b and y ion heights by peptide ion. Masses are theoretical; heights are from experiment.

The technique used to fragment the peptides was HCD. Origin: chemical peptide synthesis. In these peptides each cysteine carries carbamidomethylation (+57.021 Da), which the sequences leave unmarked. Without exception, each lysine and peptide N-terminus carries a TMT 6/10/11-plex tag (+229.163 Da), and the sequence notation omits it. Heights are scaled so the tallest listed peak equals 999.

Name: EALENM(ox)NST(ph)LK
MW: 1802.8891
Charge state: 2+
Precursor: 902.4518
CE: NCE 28
359.21 <420> <b1>
376.28 <839> <y1>
430.25 <290> <b2>
489.36 <939> <y2>
543.33 <370> <b3>
672.38 <420> <b4>
786.42 <320> <b5>
871.45 <999> <y5>
933.45 <70> <b6>
1047.50 <70> <b7>
1134.53 <70> <b8>

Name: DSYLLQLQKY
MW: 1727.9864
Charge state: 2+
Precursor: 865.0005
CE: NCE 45
182.08 <20> <y1>
345.20 <739> <b1>
432.23 <759> <b2>
539.34 <250> <y2>
595.29 <999> <b3>
649.39 <30> <y8^2+>
667.40 <130> <y3>
708.38 <809> <b4>
780.48 <120> <y4>
821.46 <360> <b5>
908.54 <40> <y5>
949.52 <250> <b6>
1021.62 <40> <y6>
1062.60 <30> <b7>
1134.71 <20> <y7>

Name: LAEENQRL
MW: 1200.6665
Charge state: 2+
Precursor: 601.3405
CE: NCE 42
132.10 <100> <y1>
288.20 <130> <y2>
343.25 <869> <b1>
414.29 <789> <b2>
416.26 <110> <y3>
530.30 <340> <y4>
535.79 <140> <b7^2+>
543.33 <999> <b3>
659.35 <230> <y5>
672.38 <719> <b4>
786.42 <400> <b5>
788.39 <130> <y6>
859.43 <460> <y7>
914.48 <230> <b6>

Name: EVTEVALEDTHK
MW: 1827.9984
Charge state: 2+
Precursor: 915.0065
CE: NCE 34
359.21 <666> <b1>
376.28 <733> <y1>
458.28 <466> <b2>
513.33 <400> <y2>
559.33 <266> <b3>
614.38 <999> <y3>
688.37 <733> <b4>
729.41 <333> <y4>
787.44 <599> <b5>
858.48 <733> <b6>
971.54 <533> <y6>
1042.57 <466> <y7>
1100.60 <200> <b8>
1141.64 <266> <y8>
1215.63 <466> <b9>
1270.68 <133> <y9>
1316.68 <133> <b10>
1371.73 <200> <y10>
1470.80 <133> <y11>

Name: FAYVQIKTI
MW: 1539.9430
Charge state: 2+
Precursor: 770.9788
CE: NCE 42
233.15 <10> <y2>
377.24 <869> <b1>
448.28 <999> <b2>
590.41 <420> <y3>
611.34 <939> <b3>
654.91 <90> <b7^2+>
703.49 <210> <y4>
705.43 <20> <b8^2+>
710.41 <490> <b4>
831.55 <170> <y5>
838.47 <549> <b5>
930.62 <100> <y6>
951.55 <140> <b6>
1093.68 <50> <y7>
1164.72 <60> <y8>

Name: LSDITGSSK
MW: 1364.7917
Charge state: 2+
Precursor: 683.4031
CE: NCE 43
343.25 <320> <b1>
376.28 <210> <y1>
430.29 <140> <b2>
463.31 <160> <y2>
545.31 <999> <b3>
550.34 <90> <y3>
607.36 <240> <y4>
658.40 <150> <b4>
708.41 <230> <y5>
759.45 <80> <b5>
816.47 <60> <b6>
821.49 <160> <y6>
903.50 <40> <b7>
936.52 <40> <y7>
990.53 <20> <b8>
1023.55 <100> <y8>

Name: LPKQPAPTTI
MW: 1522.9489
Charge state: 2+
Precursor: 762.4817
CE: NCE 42
132.10 <35> <y1>
233.15 <232> <y2>
334.20 <35> <y3>
343.25 <999> <b1>
431.25 <244> <y4>
440.31 <46> <b2>
502.29 <23> <y5>
511.84 <209> <b5^2+>
547.36 <639> <b6^2+>
595.89 <35> <b7^2+>
599.34 <81> <y6>
646.41 <70> <b8^2+>
696.93 <12> <b9^2+>
797.56 <151> <b3>
925.62 <174> <b4>
1093.71 <46> <b6>
1181.71 <128> <y9>

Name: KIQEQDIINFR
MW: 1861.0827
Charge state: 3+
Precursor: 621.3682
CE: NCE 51
175.12 <999> <y1>
294.22 <500> <b1^2+>
322.19 <290> <y2>
350.76 <320> <b2^2+>
414.79 <390> <b3^2+>
436.23 <160> <y3>
479.31 <340> <b4^2+>
543.34 <100> <b5^2+>
549.31 <180> <y4>
587.43 <300> <b1>
600.85 <949> <b6^2+>
657.40 <40> <b7^2+>
662.40 <579> <y5>
700.51 <40> <b2>
777.43 <80> <y6>
828.57 <40> <b3>
905.48 <60> <y7>
957.61 <30> <b4>
1200.70 <80> <b6>